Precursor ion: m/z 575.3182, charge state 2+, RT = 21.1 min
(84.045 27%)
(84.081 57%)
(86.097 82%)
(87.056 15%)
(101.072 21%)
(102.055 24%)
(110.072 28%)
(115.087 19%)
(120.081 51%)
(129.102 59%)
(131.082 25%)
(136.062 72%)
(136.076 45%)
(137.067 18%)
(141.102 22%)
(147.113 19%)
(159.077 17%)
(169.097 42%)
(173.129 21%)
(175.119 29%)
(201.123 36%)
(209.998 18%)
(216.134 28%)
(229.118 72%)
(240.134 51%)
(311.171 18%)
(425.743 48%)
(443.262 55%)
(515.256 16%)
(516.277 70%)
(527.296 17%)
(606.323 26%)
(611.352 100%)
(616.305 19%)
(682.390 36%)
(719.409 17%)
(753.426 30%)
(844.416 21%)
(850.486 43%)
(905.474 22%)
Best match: VEAPAAPAPGAAK 0.99
PTMs: none | Elemental formula: C51H84N14O16 | Theoretical neutral mass: 1148.6190 Da | Cleavages seen: 7 of 12 | From protein: Acetyltransferase, GNAT family protein (TGGT1_260010, A0A125YJ51) | Neutral mass: 1148.622 Da | Order not fixed by the main ion series: V1-E2, P7-A8, P9-A12
Peak labels: {"y1": 147.113, "y5": 443.262, "y7": 611.352, "y8": 682.390, "y9": 753.426, "y10": 850.486, "y10²⁺": 425.743, "b2": 229.118, "y1-H2O": 129.102, "a2": 201.123, "int APA": 240.134, "int APAA": 311.171, "Imm-E-H2O": 84.045, "Imm-K-NH3": 84.081, "Imm-E": 102.055}

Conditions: Derived from Toxoplasma gondii GT1. Conditions of this sample: material: tachyzoites. The proteins underwent trypsin digestion. Note that the instrument was Q Exactive.